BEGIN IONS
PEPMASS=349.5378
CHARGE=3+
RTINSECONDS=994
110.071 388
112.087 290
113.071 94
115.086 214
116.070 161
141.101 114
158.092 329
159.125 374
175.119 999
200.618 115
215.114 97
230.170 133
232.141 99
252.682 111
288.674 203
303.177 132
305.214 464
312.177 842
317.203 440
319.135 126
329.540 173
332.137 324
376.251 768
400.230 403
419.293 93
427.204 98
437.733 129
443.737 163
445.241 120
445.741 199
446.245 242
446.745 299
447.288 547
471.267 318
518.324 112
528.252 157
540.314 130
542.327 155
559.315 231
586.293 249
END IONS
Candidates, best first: {"[TMTpro]-RDAPAGR": "very high"}
Calculated monoisotopic mass: 1045.5953 Da
Precursor error: -3.6 ppm
Explained intensity: 37%
Bonds covered: 6 of 6
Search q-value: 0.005
Protein: Large ribosomal subunit protein uL2 (RPL8, P62917)
Position in protein: 227-233
Organism: Homo sapiens
Observed mass: 1045.592 Da
Order not shown by the fragments: none
Marked peaks:
  175.119 y1
  232.141 y2
  303.177 y3
  400.230 y4
  200.618 y4(2+)
  471.267 y5
  586.293 y6
  288.674 b2(2+)
  158.092 y1-NH3
  215.114 y2-NH3
  559.315 b2-NH3
  112.087 imm(R-NH3)
  305.214 cleaved tag

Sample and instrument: Sampled organism(s): Homo sapiens. Digestion was done with trypsin. Recorded with HCD fragmentation (instrument: Orbitrap Exploris 480).